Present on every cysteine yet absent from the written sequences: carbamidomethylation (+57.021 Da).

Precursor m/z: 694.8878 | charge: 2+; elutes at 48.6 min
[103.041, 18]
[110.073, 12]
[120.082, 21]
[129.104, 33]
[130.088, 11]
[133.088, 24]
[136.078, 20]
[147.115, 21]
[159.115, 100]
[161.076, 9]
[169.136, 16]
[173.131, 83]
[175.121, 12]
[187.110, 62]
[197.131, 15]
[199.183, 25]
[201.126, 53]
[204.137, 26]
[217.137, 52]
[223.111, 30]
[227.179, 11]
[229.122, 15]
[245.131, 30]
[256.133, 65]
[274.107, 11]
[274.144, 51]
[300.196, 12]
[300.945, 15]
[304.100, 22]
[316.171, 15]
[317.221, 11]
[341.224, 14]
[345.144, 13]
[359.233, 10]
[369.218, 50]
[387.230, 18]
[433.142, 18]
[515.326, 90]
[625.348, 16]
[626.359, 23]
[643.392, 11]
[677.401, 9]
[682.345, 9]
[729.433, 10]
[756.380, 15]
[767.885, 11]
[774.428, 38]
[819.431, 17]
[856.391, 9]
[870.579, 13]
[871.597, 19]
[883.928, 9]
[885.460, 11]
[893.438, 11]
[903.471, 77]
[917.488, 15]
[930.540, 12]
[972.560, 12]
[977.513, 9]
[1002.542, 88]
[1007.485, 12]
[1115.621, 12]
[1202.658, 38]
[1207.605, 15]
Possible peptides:
1. SVSIVEMQPTLGK: 99%
PTMs: none
Calculated mass: 1387.7381 Da
Precursor mass error: +16.5 ppm
Intensity explained: 62%
Neutral mass: 1387.761 Da
What each peak is: y1-H2O+ at 129.104 | y1-NH3+ at 130.088 | y1+ at 147.115 | a2+ at 159.115 | int. SI-CO at 173.131 | b2+ at 187.110 | int. SI at 201.126 | y2+ at 204.137 | int. VE at 229.122 | b3-H2O+ at 256.133 | b3+ at 274.144 | y3-NH3+ at 300.196 | y3+ at 317.221 | a4+ at 359.233 | b4-H2O+ at 369.218 | b4+ at 387.230 | y5+ at 515.326 | y6-NH3+ at 626.359 | y6+ at 643.392 | y7+ at 774.428 | y8-H2O+ at 885.460 | y8+ at 903.471 | y9+ at 1002.542 | y10+ at 1115.621 | y11+ at 1202.658

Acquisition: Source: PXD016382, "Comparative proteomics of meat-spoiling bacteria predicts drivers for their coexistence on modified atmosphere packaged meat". Recorded for this sample: material: bacterial cells; medium: meat simulation medium; time: exponential growth phase. Protein cleavage by trypsin. For these measurements the instrument was Q Exactive HF-X and fragmentation was done by HCD.